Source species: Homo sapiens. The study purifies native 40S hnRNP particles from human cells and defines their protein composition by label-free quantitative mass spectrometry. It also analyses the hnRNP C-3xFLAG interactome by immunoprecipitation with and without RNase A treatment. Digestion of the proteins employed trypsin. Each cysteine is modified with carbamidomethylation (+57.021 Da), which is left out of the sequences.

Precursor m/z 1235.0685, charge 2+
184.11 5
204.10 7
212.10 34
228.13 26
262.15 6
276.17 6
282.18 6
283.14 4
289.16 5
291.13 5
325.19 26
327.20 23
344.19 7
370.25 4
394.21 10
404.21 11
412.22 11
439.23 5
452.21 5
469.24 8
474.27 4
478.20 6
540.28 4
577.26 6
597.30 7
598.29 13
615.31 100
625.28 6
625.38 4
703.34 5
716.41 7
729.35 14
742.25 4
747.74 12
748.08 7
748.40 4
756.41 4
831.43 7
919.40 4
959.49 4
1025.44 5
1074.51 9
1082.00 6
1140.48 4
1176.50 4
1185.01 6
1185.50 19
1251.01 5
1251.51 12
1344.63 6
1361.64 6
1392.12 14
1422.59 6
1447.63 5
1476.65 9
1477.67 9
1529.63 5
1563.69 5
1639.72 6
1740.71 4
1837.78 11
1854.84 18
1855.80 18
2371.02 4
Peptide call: LNVFKNDQDTWDYTNPNLSGQ
Confidence: firm
Modifications: none
Elemental formula: C108H157N29O38
Share of listed intensity explained: 63%
Bonds covered: 15 of 20
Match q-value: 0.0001
Protein match: Heterogeneous nuclear ribonucleoprotein L (HNRNPL, P14866)
Species: Homo sapiens
Observed mass: 2468.122 Da
Peptide ends: one end was not made by the enzyme
Peak annotations:
mz,ion
615.31,y6
212.10,int NP
228.13,b2
325.19,int PNL
327.20,b3
1854.84,b15
729.35,y7
598.29,y6-NH3
412.22,int PNLS
1837.78,b15-NH3
404.21,y4
1477.67,b12+i
1476.65,b12
1074.51,b9
469.24,int PNLSG
831.43,b7
597.30,y6-H2O
716.41,b6
204.10,y2
1361.64,b11
276.17,int FK
1344.63,b11-NH3
1639.72,b13
291.13,y3
439.23,int NPNL
184.11,int NP-CO
959.49,b8
474.27,b4
919.40,b15-NH3(2+)